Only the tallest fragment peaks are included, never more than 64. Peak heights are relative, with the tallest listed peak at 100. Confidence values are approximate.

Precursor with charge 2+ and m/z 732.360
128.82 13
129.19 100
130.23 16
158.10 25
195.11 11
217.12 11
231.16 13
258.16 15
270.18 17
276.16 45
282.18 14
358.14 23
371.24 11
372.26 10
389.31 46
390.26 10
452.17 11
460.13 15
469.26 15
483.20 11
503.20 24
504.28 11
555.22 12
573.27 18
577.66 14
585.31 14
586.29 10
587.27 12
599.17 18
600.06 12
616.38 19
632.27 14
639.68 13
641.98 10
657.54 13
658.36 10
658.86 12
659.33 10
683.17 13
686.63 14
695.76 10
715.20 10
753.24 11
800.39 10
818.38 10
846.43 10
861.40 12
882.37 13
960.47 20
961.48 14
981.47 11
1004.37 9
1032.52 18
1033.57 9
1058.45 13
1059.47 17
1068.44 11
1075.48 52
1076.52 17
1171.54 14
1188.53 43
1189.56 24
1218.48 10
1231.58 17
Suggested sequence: FKIDNDDLNNQK
Estimated confidence: 99%
Modifications: none
Formula: C62H98N18O23
Theoretical neutral mass: 1462.7052 Da
Cleavages seen: 7 of 11
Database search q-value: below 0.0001
From protein: DUF4384 domain-containing protein (Tery_1104, Q116V5)
Taxon: Trichodesmium erythraeum
Residues whose order the peaks leave open: N9-K12
Matched peaks:
y4: 503.20
y5: 616.38
y7: 846.43
y8: 960.47
y9: 1075.48
y10: 1188.53
y11 2+: 658.86
b2: 276.16
b4: 504.28
y1-H2O: 129.19
b2-H2O or y2-NH3: 258.16
b3-H2O or y3-H2O: 371.24
b3 or y3: 389.31
b9-NH3 or y9-NH3: 1058.45
b10-H2O or y10-NH3: 1171.54
y9 iso1: 1076.52

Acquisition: The sample was sourced from Trichodesmium erythraeum IMS101. The sample: strain: IMS101. The protease used was trypsin. Measurements were performed with Orbitrap Fusion as the instrument. Fragments were measured at unit resolution, so match them within 0.5 m/z.